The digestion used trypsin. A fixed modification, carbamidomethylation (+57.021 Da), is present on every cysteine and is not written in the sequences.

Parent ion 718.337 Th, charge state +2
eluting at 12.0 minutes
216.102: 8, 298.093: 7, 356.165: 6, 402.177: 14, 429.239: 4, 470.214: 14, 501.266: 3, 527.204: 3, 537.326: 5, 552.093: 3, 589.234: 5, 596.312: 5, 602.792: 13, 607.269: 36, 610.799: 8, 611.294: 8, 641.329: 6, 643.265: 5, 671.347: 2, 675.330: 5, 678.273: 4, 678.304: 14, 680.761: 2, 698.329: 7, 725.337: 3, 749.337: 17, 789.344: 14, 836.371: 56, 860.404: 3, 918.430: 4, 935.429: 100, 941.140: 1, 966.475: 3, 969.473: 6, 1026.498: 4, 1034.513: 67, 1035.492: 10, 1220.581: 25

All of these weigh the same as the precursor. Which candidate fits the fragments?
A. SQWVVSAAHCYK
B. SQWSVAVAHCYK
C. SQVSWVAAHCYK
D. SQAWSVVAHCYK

A (SQWVVSAAHCYK). The b and y ion matches total 11 for A, 8 for B, 7 for C and 6 for D.

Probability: 99%
Assigned peaks:
b3	402.177
y3	470.214
y4	607.269
y10(2+)	610.799
y5	678.304
y6	749.337
y7	836.371
y8-NH3	918.430
y8	935.429
b9	966.475
y9	1034.513
y10	1220.581